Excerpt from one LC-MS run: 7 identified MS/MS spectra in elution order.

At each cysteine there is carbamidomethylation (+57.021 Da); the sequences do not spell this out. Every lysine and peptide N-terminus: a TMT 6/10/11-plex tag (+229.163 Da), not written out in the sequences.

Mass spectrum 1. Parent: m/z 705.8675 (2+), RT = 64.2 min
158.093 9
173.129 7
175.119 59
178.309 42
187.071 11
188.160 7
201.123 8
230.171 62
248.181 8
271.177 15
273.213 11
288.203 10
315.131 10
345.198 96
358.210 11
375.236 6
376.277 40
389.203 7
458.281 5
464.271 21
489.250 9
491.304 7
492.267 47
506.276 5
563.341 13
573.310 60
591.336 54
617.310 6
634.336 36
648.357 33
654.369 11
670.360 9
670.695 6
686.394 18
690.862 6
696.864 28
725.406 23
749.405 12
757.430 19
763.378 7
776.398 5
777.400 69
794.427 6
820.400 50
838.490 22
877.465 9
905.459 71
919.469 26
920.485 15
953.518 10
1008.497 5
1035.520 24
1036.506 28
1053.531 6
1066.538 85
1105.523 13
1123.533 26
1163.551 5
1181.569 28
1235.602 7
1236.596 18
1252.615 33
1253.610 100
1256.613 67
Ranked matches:
1) DFVGEQMSLR [99%]
Monoisotopic mass: 1409.7176 Da | Explained intensity: 60%
Peak assignments:
158.093 9 y1-NH3
173.129 7 internal-SL-CO
175.119 59 y1
178.309 42 ?
187.071 11 internal-GE
188.160 7 ?
201.123 8 internal-SL
230.171 62 intact tag
248.181 8 ?
271.177 15 y2-NH3
273.213 11 ?
288.203 10 y2
315.131 10 internal-GEQ
345.198 96 b1
358.210 11 y3-NH3
375.236 6 y3
376.277 40 ?
389.203 7 ?
458.281 5 ?
464.271 21 a2
489.250 9 y4-NH3
491.304 7 ?
492.267 47 b2
506.276 5 y4
563.341 13 a3
573.310 60 ?
591.336 54 b3
617.310 6 y5-NH3
634.336 36 y5
648.357 33 b4
654.369 11 ?
670.360 9 ?
670.695 6 ?
686.394 18 ?
690.862 6 ?
696.864 28 prec-H2O++
725.406 23 ?
749.405 12 a5
757.430 19 ?
763.378 7 y6
776.398 5 ?
777.400 69 b5
794.427 6 ?
820.400 50 y7
838.490 22 ?
877.465 9 a6
905.459 71 b6
919.469 26 y8
920.485 15 ?
953.518 10 ?
1008.497 5 ?
1035.520 24 ?
1036.506 28 b7
1053.531 6 ?
1066.538 85 y9
1105.523 13 b8-H2O
1123.533 26 b8
1163.551 5 ?
1181.569 28 ?
1235.602 7 ?
1236.596 18 ?
1252.615 33 ?
1253.610 100 ?
1256.613 67 ?
Probably co-isolated: DLDIAYDK/2 at m/z 705.90, with 376.28 y1, 458.28 b2, 491.30 y2, 573.31 b3, 654.37 y3, 686.39 b4, 725.41 y4, 757.43 b5, 838.49 y5, 953.52 y6, 1035.52 b7

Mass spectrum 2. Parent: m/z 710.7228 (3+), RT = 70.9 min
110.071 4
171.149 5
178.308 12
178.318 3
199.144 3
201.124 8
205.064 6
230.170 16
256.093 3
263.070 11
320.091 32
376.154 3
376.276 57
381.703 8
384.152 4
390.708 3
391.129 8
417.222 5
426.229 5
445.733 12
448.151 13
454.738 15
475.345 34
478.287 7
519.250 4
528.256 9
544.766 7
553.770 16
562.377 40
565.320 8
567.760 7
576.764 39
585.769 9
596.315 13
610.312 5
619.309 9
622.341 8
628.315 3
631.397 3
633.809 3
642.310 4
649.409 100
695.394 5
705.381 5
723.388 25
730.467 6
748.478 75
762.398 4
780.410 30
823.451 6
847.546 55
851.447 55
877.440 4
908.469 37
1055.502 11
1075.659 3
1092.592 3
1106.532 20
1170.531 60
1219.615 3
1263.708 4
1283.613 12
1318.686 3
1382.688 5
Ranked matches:
1) TFSGTGAGM[Oxidation]DIVVSSVK [99%]
Monoisotopic mass: 2129.1444 Da | Explained intensity: 77%
Peak assignments:
110.071 4 ?
171.149 5 internal-VV-CO
178.308 12 ?
178.318 3 ?
199.144 3 internal-VV
201.124 8 ?
205.064 6 internal-GM[Oxidation]
230.170 16 intact tag
256.093 3 ?
263.070 11 internal-M[Oxidation]D
320.091 32 internal-GM[Oxidation]D
376.154 3 internal-M[Oxidation]DI
376.276 57 y1
381.703 8 ?
384.152 4 ?
390.708 3 ?
391.129 8 internal-AGM[Oxidation]D
417.222 5 ?
426.229 5 ?
445.733 12 ?
448.151 13 ?
454.738 15 ?
475.345 34 y2
478.287 7 b2
519.250 4 ?
528.256 9 ?
544.766 7 ?
553.770 16 ?
562.377 40 y3
565.320 8 b3
567.760 7 ?
576.764 39 ?
585.769 9 ?
596.315 13 ?
610.312 5 ?
619.309 9 ?
622.341 8 b4
628.315 3 ?
631.397 3 y4-H2O
633.809 3 ?
642.310 4 ?
649.409 100 y4
695.394 5 a5
705.381 5 b5-H2O
723.388 25 b5
730.467 6 y5-H2O
748.478 75 y5
762.398 4 b6-H2O
780.410 30 b6
823.451 6 a7
847.546 55 y6
851.447 55 b7
877.440 4 ?
908.469 37 b8
1055.502 11 b9
1075.659 3 y8
1092.592 3 ?
1106.532 20 b10-CH4SO
1170.531 60 b10
1219.615 3 b11-CH4SO
1263.708 4 ?
1283.613 12 b11
1318.686 3 b12-CH4SO
1382.688 5 b12

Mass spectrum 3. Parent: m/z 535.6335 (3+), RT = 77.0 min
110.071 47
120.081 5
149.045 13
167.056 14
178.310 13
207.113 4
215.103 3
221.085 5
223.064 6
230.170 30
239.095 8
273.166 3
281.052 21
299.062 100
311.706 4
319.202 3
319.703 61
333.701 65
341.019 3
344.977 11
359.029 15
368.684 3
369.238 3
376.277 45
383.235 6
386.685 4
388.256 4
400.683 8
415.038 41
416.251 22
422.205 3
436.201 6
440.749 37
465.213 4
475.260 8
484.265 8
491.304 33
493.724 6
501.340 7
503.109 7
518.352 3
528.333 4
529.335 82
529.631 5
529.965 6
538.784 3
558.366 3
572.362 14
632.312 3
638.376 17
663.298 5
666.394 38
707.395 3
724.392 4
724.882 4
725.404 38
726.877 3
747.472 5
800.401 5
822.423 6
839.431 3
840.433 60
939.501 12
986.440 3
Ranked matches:
1) WIHVDSFDK [99%]
Monoisotopic mass: 1603.8764 Da | Explained intensity: 58%
Peak assignments:
110.071 47 H immonium
120.081 5 F immonium
149.045 13 ?
167.056 14 ?
178.310 13 ?
207.113 4 ?
215.103 3 internal-VD
221.085 5 ?
223.064 6 ?
230.170 30 intact tag
239.095 8 ?
273.166 3 ?
281.052 21 ?
299.062 100 ?
311.706 4 ?
319.202 3 ?
319.703 61 ?
333.701 65 b3++
341.019 3 ?
344.977 11 ?
359.029 15 ?
368.684 3 ?
369.238 3 ?
376.277 45 y1
383.235 6 b4++
386.685 4 ?
388.256 4 a1
400.683 8 ?
415.038 41 ?
416.251 22 b1
422.205 3 ?
436.201 6 ?
440.749 37 b5++
465.213 4 ?
475.260 8 b6-H2O++
484.265 8 b6++
491.304 33 y2
493.724 6 ?
501.340 7 a2
503.109 7 ?
518.352 3 ?
528.333 4 ?
529.335 82 b2
529.631 5 prec-H2O+++
529.965 6 prec-H2O+++ iso1
538.784 3 y7++
558.366 3 ?
572.362 14 ?
632.312 3 ?
638.376 17 y3
663.298 5 ?
666.394 38 b3
707.395 3 y4-H2O
724.392 4 ?
724.882 4 ?
725.404 38 y4
726.877 3 ?
747.472 5 ?
800.401 5 ?
822.423 6 y5-H2O
839.431 3 ?
840.433 60 y5
939.501 12 y6
986.440 3 ?

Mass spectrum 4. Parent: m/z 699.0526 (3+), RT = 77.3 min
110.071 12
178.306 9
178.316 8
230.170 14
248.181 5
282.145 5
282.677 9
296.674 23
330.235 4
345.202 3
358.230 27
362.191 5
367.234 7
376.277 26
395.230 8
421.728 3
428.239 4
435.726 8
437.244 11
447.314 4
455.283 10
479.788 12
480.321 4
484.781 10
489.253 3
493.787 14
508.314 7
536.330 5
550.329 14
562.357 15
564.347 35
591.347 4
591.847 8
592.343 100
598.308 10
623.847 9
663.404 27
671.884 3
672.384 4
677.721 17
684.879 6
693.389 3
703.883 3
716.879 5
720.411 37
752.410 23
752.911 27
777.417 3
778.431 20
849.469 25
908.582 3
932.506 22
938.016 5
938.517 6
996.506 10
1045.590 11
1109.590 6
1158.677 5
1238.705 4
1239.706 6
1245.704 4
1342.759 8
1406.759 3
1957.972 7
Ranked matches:
1) GAPHPPSLLM[Oxidation]ADTWK [99%]
Monoisotopic mass: 2094.1338 Da | Explained intensity: 80%
Peak assignments:
110.071 12 H immonium
178.306 9 ?
178.316 8 ?
230.170 14 intact tag
248.181 5 ?
282.145 5 internal-PPS
282.677 9 ?
296.674 23 b4++
330.235 4 a2
345.202 3 b5++
358.230 27 b2
362.191 5 ?
367.234 7 ?
376.277 26 y1
395.230 8 internal-PPSL
421.728 3 ?
428.239 4 b7-H2O++
435.726 8 ?
437.244 11 b7++
447.314 4 ?
455.283 10 b3
479.788 12 ?
480.321 4 ?
484.781 10 b8-H2O++
489.253 3 ?
493.787 14 b8++
508.314 7 internal-PPSLL
536.330 5 ?
550.329 14 b9++
562.357 15 y2
564.347 35 a4
591.347 4 ?
591.847 8 ?
592.343 100 b4
598.308 10 ?
623.847 9 b10++
663.404 27 y3
671.884 3 y10-CH4SO++
672.384 4 y10-CH4SO++ iso1
677.721 17 prec-CH4SO+++
684.879 6 ?
693.389 3 ?
703.883 3 y10++
716.879 5 b12++
720.411 37 y11-CH4SO++
752.410 23 y11++
752.911 27 y11++ iso1
777.417 3 ?
778.431 20 y4
849.469 25 y5
908.582 3 ?
932.506 22 y6-CH4SO
938.016 5 ?
938.517 6 ?
996.506 10 y6
1045.590 11 y7-CH4SO
1109.590 6 y7
1158.677 5 y8-CH4SO
1238.705 4 ?
1239.706 6 ?
1245.704 4 y9-CH4SO
1342.759 8 y10-CH4SO
1406.759 3 y10
1957.972 7 ?

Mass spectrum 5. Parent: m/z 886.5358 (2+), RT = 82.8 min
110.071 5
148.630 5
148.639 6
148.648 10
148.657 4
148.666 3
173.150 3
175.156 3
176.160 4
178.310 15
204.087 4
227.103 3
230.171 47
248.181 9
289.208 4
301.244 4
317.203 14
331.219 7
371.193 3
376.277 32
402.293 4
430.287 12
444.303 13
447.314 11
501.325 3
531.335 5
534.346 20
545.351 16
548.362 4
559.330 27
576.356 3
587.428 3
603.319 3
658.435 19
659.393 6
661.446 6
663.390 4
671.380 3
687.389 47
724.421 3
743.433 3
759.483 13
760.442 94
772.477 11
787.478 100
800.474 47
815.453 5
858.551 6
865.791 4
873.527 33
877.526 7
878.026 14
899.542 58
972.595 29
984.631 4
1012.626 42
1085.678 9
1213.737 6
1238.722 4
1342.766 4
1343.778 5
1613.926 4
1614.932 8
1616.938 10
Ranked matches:
1) SLEQIVLPESAK [99%]
Monoisotopic mass: 1771.0497 Da | Explained intensity: 65%
Peak assignments:
110.071 5 ?
148.630 5 ?
148.639 6 ?
148.648 10 ?
148.657 4 ?
148.666 3 ?
173.150 3 ?
175.156 3 ?
176.160 4 ?
178.310 15 ?
204.087 4 ?
227.103 3 internal-PE
230.171 47 intact tag
248.181 9 ?
289.208 4 a1
301.244 4 ?
317.203 14 b1
331.219 7 ?
371.193 3 internal-LEQ
376.277 32 y1
402.293 4 a2
430.287 12 b2
444.303 13 ?
447.314 11 y2
501.325 3 ?
531.335 5 a3
534.346 20 y3
545.351 16 ?
548.362 4 ?
559.330 27 b3
576.356 3 ?
587.428 3 ?
603.319 3 ?
658.435 19 ?
659.393 6 a4
661.446 6 ?
663.390 4 y4
671.380 3 ?
687.389 47 b4
724.421 3 ?
743.433 3 ?
759.483 13 ?
760.442 94 y5
772.477 11 a5
787.478 100 ?
800.474 47 b5
815.453 5 ?
858.551 6 ?
865.791 4 ?
873.527 33 y6
877.526 7 prec-H2O++
878.026 14 prec-NH3++
899.542 58 b6
972.595 29 y7
984.631 4 a7
1012.626 42 b7
1085.678 9 y8
1213.737 6 y9
1238.722 4 b9
1342.766 4 ?
1343.778 5 ?
1613.926 4 ?
1614.932 8 ?
1616.938 10 ?

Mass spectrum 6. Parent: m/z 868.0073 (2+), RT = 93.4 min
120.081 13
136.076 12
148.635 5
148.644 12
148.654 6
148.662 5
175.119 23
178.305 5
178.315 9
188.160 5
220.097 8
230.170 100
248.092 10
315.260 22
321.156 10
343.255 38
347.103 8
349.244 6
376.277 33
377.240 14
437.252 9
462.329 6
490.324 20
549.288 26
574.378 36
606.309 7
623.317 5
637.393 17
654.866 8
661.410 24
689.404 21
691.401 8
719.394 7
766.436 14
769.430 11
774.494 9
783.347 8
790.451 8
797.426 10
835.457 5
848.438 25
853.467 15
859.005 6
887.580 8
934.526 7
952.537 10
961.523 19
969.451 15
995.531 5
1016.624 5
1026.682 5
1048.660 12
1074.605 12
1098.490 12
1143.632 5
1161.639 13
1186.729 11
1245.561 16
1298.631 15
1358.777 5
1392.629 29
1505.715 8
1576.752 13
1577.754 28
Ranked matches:
1) FGDGLELLSPTK [99%]
Monoisotopic mass: 1733.9969 Da | Explained intensity: 43%
Peak assignments:
120.081 13 F immonium
136.076 12 ?
148.635 5 ?
148.644 12 ?
148.654 6 ?
148.662 5 ?
175.119 23 ?
178.305 5 ?
178.315 9 ?
188.160 5 ?
220.097 8 ?
230.170 100 intact tag
248.092 10 ?
315.260 22 ?
321.156 10 ?
343.255 38 ?
347.103 8 ?
349.244 6 a1
376.277 33 y1
377.240 14 b1
437.252 9 ?
462.329 6 ?
490.324 20 ?
549.288 26 b3
574.378 36 y3
606.309 7 b4
623.317 5 ?
637.393 17 ?
654.866 8 ?
661.410 24 y4
689.404 21 ?
691.401 8 a5
719.394 7 b5
766.436 14 ?
769.430 11 ?
774.494 9 y5
783.347 8 ?
790.451 8 ?
797.426 10 ?
835.457 5 ?
848.438 25 b6
853.467 15 ?
859.005 6 prec-H2O++
887.580 8 y6
934.526 7 ?
952.537 10 ?
961.523 19 b7
969.451 15 ?
995.531 5 ?
1016.624 5 y7
1026.682 5 ?
1048.660 12 ?
1074.605 12 b8
1098.490 12 ?
1143.632 5 b9-H2O
1161.639 13 b9
1186.729 11 y9
1245.561 16 ?
1298.631 15 ?
1358.777 5 y11
1392.629 29 ?
1505.715 8 ?
1576.752 13 ?
1577.754 28 ?
Probably co-isolated: LFFESVCGEVYR/2 at m/z 867.94, with 175.12 y1, 437.25 y3, 490.32 b2, 623.32 y5, 637.39 b3, 766.44 b4, 783.35 y6, 853.47 b5, 952.54 b6, 969.45 y8, 1098.49 y9, 1245.56 y10, 1298.63 b9, 1392.63 y11

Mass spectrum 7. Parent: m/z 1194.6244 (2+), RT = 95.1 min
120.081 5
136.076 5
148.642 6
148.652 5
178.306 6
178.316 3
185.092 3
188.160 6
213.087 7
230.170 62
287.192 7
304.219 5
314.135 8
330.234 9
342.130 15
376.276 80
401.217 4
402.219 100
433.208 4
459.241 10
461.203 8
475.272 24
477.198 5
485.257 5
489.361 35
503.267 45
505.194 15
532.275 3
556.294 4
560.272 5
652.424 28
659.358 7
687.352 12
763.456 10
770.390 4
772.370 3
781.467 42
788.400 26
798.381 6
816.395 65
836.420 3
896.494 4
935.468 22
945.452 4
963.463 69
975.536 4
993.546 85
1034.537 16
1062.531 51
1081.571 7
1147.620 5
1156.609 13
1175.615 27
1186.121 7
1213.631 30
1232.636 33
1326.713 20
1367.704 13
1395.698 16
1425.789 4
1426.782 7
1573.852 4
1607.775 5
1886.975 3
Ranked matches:
1) GDTPSEFVLGYPDEYIK [99%]
Monoisotopic mass: 2387.2302 Da | Explained intensity: 91%
Peak assignments:
120.081 5 F immonium
136.076 5 Y immonium
148.642 6 ?
148.652 5 ?
178.306 6 ?
178.316 3 ?
185.092 3 internal-PS
188.160 6 ?
213.087 7 internal-PD
230.170 62 intact tag
287.192 7 b1
304.219 5 ?
314.135 8 internal-DTP
330.234 9 ?
342.130 15 internal-PDE
376.276 80 y1
401.217 4 ?
402.219 100 b2
433.208 4 ?
459.241 10 ?
461.203 8 internal-PSEF
475.272 24 a3
477.198 5 ?
485.257 5 b3-H2O
489.361 35 y2
503.267 45 b3
505.194 15 internal-YPDE
532.275 3 ?
556.294 4 ?
560.272 5 internal-PSEFV
652.424 28 y3
659.358 7 a5
687.352 12 b5
763.456 10 y4-H2O
770.390 4 ?
772.370 3 ?
781.467 42 y4
788.400 26 a6
798.381 6 b6-H2O
816.395 65 b6
836.420 3 ?
896.494 4 y5
935.468 22 a7
945.452 4 b7-H2O
963.463 69 b7
975.536 4 y6-H2O
993.546 85 y6
1034.537 16 a8
1062.531 51 b8
1081.571 7 ?
1147.620 5 a9
1156.609 13 y7
1175.615 27 b9
1186.121 7 prec-NH3++
1213.631 30 y8
1232.636 33 b10
1326.713 20 y9
1367.704 13 a11
1395.698 16 b11
1425.789 4 y10
1426.782 7 ?
1573.852 4 ?
1607.775 5 b13
1886.975 3 ?

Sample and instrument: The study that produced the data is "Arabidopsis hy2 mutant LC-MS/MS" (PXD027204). Sampled organism(s): Arabidopsis thaliana. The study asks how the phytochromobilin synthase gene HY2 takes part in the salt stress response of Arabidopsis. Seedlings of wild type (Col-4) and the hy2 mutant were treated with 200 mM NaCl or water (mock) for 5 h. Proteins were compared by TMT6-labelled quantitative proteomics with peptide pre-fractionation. Seedlings lysed in urea/SDS buffer, FASP digestion, TMT6 labelling, offline pre-fractionation on Ultimate 3000, nano-LC-MS/MS on Orbitrap Fusion Lumos with EASY-nLC; Proteome Discoverer 2.1 and Scaffold Q+. Experimental condition: strain: Col-4; material: seedlings; genotype: wild type; medium: half-strength Murashige and Skoog, 1% sucrose, agar; fraction: 5. Proteolysis was carried out with trypsin. How were the spectra acquired? On Orbitrap Fusion Lumos, using HCD.